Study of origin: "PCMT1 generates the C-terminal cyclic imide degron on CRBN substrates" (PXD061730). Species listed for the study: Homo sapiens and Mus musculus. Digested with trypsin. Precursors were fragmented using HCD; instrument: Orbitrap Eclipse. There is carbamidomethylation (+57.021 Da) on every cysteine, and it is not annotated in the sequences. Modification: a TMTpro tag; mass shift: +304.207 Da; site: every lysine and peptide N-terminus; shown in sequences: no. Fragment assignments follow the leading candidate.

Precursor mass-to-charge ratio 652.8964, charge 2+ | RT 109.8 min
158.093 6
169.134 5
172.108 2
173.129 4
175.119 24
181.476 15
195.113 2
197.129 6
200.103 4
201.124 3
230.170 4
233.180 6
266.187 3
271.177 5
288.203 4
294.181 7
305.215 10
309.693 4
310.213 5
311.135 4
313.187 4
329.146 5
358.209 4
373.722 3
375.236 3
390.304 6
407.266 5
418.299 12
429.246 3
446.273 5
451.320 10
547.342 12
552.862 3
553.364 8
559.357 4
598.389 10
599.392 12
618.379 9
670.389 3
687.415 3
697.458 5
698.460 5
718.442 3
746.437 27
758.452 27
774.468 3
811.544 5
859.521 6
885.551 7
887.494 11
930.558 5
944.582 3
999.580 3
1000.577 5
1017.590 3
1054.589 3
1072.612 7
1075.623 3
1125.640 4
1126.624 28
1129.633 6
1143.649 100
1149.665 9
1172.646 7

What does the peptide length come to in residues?
9 amino acid residues.

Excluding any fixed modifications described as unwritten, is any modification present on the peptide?
None.

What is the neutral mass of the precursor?
Computed: 1303.778 Da. Method: (m/z − 1.00728) × 2.

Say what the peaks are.
175.119 y1 | 288.203 y2 | 375.236 y3 | 446.273 y4 | 559.357 y5 | 687.415 y6 | 758.452 y7 | 887.494 y8 | 418.299 b1 | 547.342 b2 | 618.379 b3 | 746.437 b4 | 859.521 b5 | 930.558 b6 | 1017.590 b7 | 158.093 y1-NH3 | 271.177 y2-NH3 | 358.209 y3-NH3 | 429.246 y4-NH3 | 670.389 y6-NH3 | 999.580 b7-H2O | 390.304 a1 | 718.442 a4 | 311.135 int(EAQ-H2O) | 313.187 int(AQL) | 329.146 int(EAQ) | 305.215 tag ion

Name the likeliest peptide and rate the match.
LEAQLASLR - almost certain, 99%

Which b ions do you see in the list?
b1, b2, b3, b4, b5, b6 and b7.

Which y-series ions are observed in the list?
y1, y2, y3, y4, y5, y6, y7 and y8.

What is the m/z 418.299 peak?
Assignment for m/z 418.299: b1, i.e. the first residue (L), charge 1+.

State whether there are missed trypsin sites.
It has none.